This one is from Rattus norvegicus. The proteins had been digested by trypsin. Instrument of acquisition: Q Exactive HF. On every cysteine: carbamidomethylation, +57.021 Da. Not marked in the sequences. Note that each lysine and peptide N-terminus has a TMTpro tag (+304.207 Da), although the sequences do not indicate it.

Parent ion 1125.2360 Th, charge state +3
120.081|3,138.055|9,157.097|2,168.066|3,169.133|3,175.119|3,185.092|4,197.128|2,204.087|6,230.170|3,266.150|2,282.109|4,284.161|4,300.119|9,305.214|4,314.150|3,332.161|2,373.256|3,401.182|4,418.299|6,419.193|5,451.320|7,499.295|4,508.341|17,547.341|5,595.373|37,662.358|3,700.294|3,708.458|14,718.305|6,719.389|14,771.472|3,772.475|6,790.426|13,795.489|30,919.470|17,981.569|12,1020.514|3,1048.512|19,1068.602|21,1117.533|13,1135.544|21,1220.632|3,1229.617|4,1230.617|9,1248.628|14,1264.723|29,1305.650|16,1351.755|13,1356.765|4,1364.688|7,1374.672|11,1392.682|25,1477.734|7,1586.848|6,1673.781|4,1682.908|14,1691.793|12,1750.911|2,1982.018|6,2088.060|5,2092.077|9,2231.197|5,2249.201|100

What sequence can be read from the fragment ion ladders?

Precursor (3+) at m/z 1125.2360: neutral mass 3372.686 Da.

y-ion series, C-terminus onward, starting at 19.018 (water plus a proton):
y1 451.320: +432.302 = K(+304.21)
y2 508.341: +57.021 = G
y3 595.373: +87.032 = S
y4 708.458: +113.085 = L/I
y5 795.489: +87.031 = S
y6 981.569: +186.080 = W
y7 1068.602: +87.033 = S
y9 1264.723: +196.121 = a mass that would fit P + V
y10 1351.755: +87.032 = S
y? 1682.908: +331.153 = unidentified residues
y? 1982.018: +299.110 = unidentified residues
Final y -> MH+: 1391.68 = unidentified residues

b-ion ladder, read starting at the N-terminus, from a single proton (1.007):
b1 418.299: +417.292 = L/I with the terminal +304.21
b2 547.341: +129.042 = E
b4 719.389: +172.048 = a mass that would fit D + G
b5 790.426: +71.037 = A
b6 919.470: +129.044 = E
b7 1048.512: +129.042 = E
b8 1135.544: +87.032 = S
b9 1248.628: +113.084 = L/I
b10 1305.650: +57.022 = G
b11 1392.682: +87.032 = S
b? 1691.793: +299.111 = unidentified residues

That gives LE[gap 172.048]AEESLGS[gap 299.111][gap 331.153]S[gap 196.121]SWSLSGK; these steps do not settle the rest. Leu and Ile weigh the same, so both are written L.

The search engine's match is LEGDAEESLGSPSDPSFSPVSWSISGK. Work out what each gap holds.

172.048 Da is GD, whose residues add up to 172.048.
299.111 Da is PSD, whose residues add up to 299.112.
331.153 Da is PSF, whose residues add up to 331.153.
196.121 Da is PV, whose residues add up to 196.121.
Calculated mass 3372.686 Da; observed 3372.686 Da.

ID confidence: near certain, 99%
Interpreted peaks:
- y3+, 595.37
- y5+, 795.49
- y9+, 1264.72
- b11+, 1392.68
- y7+, 1068.60
- b8+, 1135.54
- b7+, 1048.51
- b6+, 919.47
- y2+, 508.34
- b10+, 1305.65
- b4+, 719.39
- b9+, 1248.63
- y13+, 1682.91
- y4+, 708.46
- y10+, 1351.76
- b8-H2O+, 1117.53
- b5+, 790.43
- b14+, 1691.79
- y6+, 981.57
- b11-H2O+, 1374.67
- b9-H2O+, 1230.62
- internal PSD, 300.12
- y1+, 451.32
- a11+, 1364.69
- b1+, 418.30
- y16+, 1982.02
- internal PSFS, 419.19
- b2+, 547.34
- internal PSD-H2O, 282.11
- internal SPV, 284.16
- internal SP, 185.09
- b14-H2O+, 1673.78
- cleaved tag, 305.21
- a9+, 1220.63
- internal PV-CO, 169.13
- internal PSF-H2O, 314.15
- Imm-F, 120.08
- internal SP-CO, 157.10
- internal SPV-H2O, 266.15
- internal PV, 197.13
- internal PSF, 332.16
Further peaks fit a co-eluting peptide: GHYTEGAELVDAVLDVVR (2+), giving y1+ 175.12, y3+ 373.26, b2+ 499.30, b3+ 662.36, y7+ 771.47, b7+ 1020.51